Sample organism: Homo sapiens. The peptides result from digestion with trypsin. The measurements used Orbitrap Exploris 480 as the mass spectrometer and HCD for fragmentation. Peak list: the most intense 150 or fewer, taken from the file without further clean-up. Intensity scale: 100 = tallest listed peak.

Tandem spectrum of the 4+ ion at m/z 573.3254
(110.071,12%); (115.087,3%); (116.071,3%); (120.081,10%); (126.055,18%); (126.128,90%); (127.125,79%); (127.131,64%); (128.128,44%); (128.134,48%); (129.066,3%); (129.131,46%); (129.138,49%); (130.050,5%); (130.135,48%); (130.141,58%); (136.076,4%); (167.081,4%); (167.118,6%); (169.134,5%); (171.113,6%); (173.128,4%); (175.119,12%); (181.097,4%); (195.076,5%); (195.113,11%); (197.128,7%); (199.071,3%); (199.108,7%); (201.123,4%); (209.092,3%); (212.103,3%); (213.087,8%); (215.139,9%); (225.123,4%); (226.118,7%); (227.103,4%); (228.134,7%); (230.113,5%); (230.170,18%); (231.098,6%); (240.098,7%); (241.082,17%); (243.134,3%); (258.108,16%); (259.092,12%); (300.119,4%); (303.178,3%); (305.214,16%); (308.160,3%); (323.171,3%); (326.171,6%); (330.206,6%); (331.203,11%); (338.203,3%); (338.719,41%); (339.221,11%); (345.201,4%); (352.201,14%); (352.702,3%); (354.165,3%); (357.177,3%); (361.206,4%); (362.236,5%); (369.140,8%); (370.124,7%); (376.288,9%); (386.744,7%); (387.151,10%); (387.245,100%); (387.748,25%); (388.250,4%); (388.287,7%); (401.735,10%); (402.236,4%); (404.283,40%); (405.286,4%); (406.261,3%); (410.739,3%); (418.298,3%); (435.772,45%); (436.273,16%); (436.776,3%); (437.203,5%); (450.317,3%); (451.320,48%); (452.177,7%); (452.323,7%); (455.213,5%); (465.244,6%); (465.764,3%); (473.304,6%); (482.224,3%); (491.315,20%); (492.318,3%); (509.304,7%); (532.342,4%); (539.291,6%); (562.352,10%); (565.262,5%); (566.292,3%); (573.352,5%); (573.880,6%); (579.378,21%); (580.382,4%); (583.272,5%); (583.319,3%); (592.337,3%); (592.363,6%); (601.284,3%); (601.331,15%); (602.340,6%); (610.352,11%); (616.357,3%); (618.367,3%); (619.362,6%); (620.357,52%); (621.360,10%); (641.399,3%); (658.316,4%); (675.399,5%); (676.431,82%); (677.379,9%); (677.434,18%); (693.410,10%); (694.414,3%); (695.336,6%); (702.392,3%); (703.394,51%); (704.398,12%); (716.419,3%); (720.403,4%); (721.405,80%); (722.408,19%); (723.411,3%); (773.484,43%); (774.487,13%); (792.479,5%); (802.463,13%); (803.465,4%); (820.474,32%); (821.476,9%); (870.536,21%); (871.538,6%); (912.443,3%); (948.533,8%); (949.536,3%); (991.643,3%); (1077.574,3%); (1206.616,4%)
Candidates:
* [TMTpro]-VSETVQEELTPPPQK[TMTpro] (99%)
PTMs: a TMTpro tag on the N-terminus and a TMTpro tag on K15
Calculated monoisotopic mass: 2289.2713 Da
Precursor error: +0.5 ppm
Backbone bonds with an ion: 13 of 14
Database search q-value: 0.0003
Protein: Myomesin-1 (MYOM1, P52179)
Measured neutral mass: 2289.272 Da
Order taken from the database: L9-T10
Explained peaks:
* 451.320 = y1
* 579.378 = y2
* 676.431 = y3
* 338.719 = y3^2
* 773.484 = y4
* 387.245 = y4^2
* 870.536 = y5
* 435.772 = y5^2
* 404.283 = b1
* 491.315 = b2
* 620.357 = b3
* 721.405 = b4
* 820.474 = b5
* 948.533 = b6
* 1077.574 = b7
* 1206.616 = b8
* 562.352 = y2-NH3
* 330.206 = y3-NH3^2
* 473.304 = b2-H2O
* 703.394 = b4-H2O
* 802.463 = b5-H2O
* 376.288 = a1
* 592.363 = a3
* 693.410 = a4
* 792.479 = a5
* 167.118 = int(PP-CO)
* 171.113 = int(TP-CO)
* 173.128 = int(TV-CO)
* 181.097 = int(TP-H2O)
* 195.113 = int(PP)
* 197.128 = int(LT-H2O)
* 199.108 = int(TP)
* 201.123 = int(TV)
* 213.087 = int(ET-H2O)
* 215.139 = int(LT)
* 225.123 = int(EL-H2O)
* 226.118 = int(PQ)
* 228.134 = int(VQ)
* 230.113 = int(QE-CO)
* 231.098 = int(ET)
* 240.098 = int(QE-H2O)
* 241.082 = int(EE-H2O)
* 243.134 = int(EL)
* 258.108 = int(QE)
* 259.092 = int(EE)
* 323.171 = int(PPQ)
* 357.177 = int(VQE)
* 369.140 = int(QEE-H2O)
* 387.151 = int(QEE)
* 305.214 = whole tag
* 126.128 = reporter
* 127.125 = reporter
* 127.131 = reporter
* 128.128 = reporter
* 128.134 = reporter
* 129.131 = reporter
* 129.138 = reporter
* 130.135 = reporter
* 130.141 = reporter
* 339.221 = y3^2+i
* 387.748 = y4^2+i
* 388.250 = y4^2+2i
* 405.286 = b1+i
* 436.273 = y5^2+i
* 436.776 = y5^2+2i
* 452.323 = y1+i
* 492.318 = b2+i
* 580.382 = y2+i
* 621.360 = b3+i
* 677.434 = y3+i
* 694.414 = a4+i
* 704.398 = b4-H2O+i
* 722.408 = b4+i
* 723.411 = b4+2i
* 774.487 = y4+i
* 803.465 = b5-H2O+i
* 821.476 = b5+i
* 871.538 = y5+i
* 949.536 = b6+i